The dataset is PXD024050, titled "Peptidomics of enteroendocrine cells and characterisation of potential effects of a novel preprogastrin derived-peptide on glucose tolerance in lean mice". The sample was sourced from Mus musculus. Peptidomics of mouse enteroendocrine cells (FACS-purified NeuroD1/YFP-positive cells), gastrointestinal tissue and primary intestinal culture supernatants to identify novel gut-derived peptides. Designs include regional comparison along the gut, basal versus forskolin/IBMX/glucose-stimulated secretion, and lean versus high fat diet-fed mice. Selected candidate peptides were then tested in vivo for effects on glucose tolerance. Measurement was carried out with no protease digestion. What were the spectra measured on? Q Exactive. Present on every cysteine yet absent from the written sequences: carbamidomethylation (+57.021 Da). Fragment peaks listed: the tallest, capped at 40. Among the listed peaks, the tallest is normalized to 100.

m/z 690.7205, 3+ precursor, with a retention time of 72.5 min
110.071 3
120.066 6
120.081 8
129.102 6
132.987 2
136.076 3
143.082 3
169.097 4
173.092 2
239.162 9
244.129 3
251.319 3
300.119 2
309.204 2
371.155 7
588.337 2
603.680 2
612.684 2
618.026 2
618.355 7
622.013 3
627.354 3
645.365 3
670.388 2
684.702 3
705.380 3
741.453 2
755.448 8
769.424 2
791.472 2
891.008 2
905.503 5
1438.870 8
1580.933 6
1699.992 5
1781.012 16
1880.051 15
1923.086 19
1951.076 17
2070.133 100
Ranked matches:
1. APSDPRLRQFLQKSLAAAT | 90%
Mods: none | Elemental formula: C91H152N28O27 | Theoretical neutral mass: 2069.1382 Da | Mass error: +0.7 ppm | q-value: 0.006 | Source protein: Somatostatin (Sst, P60041) | Measured neutral mass: 2069.140 Da
Peaks accounted for: y1 = 120.07 | immonium F = 120.08 | b2 = 169.10 | y2-H2O = 173.09 | y3-H2O = 244.13 | internal-PSD = 300.12 | b4 = 371.16 | b12++ = 705.38 | b13++ = 769.42 | y15 = 1699.99 | b17 = 1880.05 | a18 = 1923.09 | b18 = 1951.08 | parent = 2070.13